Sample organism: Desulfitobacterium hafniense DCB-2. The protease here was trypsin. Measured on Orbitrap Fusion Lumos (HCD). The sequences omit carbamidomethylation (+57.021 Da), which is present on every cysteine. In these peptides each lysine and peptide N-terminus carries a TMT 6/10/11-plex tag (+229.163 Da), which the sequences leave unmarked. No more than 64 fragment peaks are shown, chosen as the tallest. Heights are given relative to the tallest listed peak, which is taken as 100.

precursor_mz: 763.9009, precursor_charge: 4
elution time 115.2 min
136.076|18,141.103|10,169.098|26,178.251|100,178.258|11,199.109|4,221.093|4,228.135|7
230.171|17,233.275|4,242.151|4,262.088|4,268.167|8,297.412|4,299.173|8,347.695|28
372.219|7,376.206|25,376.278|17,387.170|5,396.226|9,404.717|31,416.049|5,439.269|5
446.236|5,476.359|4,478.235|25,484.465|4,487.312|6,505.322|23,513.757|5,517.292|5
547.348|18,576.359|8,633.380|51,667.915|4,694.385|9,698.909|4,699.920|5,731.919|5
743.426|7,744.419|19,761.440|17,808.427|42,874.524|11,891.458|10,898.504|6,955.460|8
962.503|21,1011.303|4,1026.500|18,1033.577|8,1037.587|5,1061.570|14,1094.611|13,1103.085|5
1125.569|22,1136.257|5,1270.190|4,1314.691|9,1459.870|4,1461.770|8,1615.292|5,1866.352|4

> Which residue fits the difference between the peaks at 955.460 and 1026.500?
Here the gap is 71.040, a match for alanine (A) with its residue mass of 71.037.

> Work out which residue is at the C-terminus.
Lysine (K)

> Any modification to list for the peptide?
Yes. Modification(s): oxidation on M4 and oxidation on M7.

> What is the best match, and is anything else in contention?
LGFM[Oxidation]GGM[Oxidation]AVPAVQAFGYGYLQGAEK
Probability correct: 99%

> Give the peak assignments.
633.380	y4
808.427	b6
169.098	internal-PA
505.322	y2
1125.569	b9
962.503	b8-CH4SO
744.419	y5-NH3
1026.500	b8
136.076	immonium Y
547.348	b3
230.171	tag ion
376.278	y1
761.440	y5
1061.570	b9-CH4SO
1094.611	y8
874.524	y6
141.103	internal-PA-CO
396.226	internal-PAVQ
1314.691	y10
694.385	b4
268.167	internal-AVP
1461.770	y11
576.359	y3
955.460	b7
299.173	internal-AVQ
743.426	y5-H2O
372.219	y5-H2O++
228.135	internal-VQ
487.312	y2-H2O
1037.587	y7
221.093	internal-GY
242.151	internal-LQ
262.088	internal-M[Oxidation]GG